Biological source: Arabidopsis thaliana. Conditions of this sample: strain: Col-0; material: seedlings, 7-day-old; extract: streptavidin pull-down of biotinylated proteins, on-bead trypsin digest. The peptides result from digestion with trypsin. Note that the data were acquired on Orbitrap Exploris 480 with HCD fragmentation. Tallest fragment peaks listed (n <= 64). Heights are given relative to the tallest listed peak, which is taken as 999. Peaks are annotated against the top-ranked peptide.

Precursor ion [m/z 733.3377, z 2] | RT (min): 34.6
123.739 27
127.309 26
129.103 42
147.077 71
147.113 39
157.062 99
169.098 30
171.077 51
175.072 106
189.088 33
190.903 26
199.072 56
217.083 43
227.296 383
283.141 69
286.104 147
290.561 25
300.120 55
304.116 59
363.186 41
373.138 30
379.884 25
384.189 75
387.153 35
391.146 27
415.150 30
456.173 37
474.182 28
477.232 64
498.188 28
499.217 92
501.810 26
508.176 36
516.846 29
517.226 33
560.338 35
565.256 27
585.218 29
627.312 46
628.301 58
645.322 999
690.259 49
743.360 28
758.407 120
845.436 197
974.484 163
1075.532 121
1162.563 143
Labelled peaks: 147.113 y1+ +K; 363.186 y3+ +TD; 477.232 y4+ +N; 645.322 y6+ +PA; 758.407 y7+ +I; 845.436 y8+ +S; 974.484 y9+ +E; 1075.532 y10+ +T; 1162.563 y11+ +S; 175.072 b2+ +SS; 304.116 b3+ +E; 391.146 b4+ +S; 129.103 y1-H2O+; 627.312 y6-H2O+; 628.301 y6-NH3+; 157.062 b2-H2O+; 286.104 b3-H2O+; 373.138 b4-H2O+; 474.182 b5-H2O+; 690.259 b7-H2O+; 147.077 a2+; 169.098 internal-PA; 171.077 internal-ST-H2O; 189.088 internal-ST; 199.072 internal-SE-H2O; 217.083 internal-SE; 283.141 internal-PAN; 384.189 internal-PANT; 499.217 internal-PANTD
Best hit: SSESTESIPANTDK
Assignment confidence: 0.99
Also possible: nothing close
Precursor error: +1.9 ppm
Bond coverage: 10 of 13
Order not shown by the fragments: P9-A10, T12-D13